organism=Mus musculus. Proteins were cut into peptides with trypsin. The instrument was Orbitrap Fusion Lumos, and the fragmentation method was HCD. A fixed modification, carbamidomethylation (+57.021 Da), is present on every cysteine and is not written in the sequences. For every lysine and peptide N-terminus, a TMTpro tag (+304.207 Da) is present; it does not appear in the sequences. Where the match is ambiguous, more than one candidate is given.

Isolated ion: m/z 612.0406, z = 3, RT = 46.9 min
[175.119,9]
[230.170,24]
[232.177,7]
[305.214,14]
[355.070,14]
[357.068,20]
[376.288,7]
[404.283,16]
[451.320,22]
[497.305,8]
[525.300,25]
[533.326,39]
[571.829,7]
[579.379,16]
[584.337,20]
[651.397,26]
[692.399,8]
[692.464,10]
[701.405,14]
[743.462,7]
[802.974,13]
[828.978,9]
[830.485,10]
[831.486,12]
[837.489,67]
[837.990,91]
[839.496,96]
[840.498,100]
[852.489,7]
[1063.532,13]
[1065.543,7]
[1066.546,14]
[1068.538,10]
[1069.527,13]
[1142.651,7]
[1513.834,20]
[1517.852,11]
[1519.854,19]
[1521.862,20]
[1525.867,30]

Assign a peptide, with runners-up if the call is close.
VEPLRNELQK
Estimated confidence: 99%

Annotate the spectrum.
{"305.214": "intact tag", "376.288": "a1", "404.283": "b1", "451.320": "y1", "533.326": "b2", "571.829": "b7++", "579.379": "y2", "651.397": "y8++", "692.399": "b9++", "692.464": "y3", "743.462": "b4", "1142.651": "b7"}